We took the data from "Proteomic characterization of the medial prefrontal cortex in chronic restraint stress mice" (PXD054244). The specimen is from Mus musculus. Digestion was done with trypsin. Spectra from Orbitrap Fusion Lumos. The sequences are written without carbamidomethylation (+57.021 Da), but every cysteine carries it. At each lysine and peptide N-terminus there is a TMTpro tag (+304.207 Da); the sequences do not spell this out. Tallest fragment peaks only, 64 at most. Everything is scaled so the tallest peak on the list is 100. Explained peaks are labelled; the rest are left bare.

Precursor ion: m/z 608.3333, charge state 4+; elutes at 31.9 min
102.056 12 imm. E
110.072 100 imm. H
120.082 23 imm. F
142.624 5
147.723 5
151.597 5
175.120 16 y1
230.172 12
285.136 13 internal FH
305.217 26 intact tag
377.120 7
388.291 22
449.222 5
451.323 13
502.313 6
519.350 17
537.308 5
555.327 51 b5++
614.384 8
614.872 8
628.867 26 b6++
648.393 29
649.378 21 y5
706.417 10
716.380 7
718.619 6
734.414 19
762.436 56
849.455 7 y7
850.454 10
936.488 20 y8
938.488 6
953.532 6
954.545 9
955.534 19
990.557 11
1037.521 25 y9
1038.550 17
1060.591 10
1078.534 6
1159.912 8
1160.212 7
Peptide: KEGADFHTSAEFEVVR (90%)
Formula: C96[13C]14H170N24[15N]4O33
Monoisotopic mass: 2429.2836 Da
Explained intensity: 49%
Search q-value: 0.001
Protein: Beta-centractin (Actr1b, Q8R5C5)
Protein's organism: Mus musculus
Neutral mass: 2429.304 Da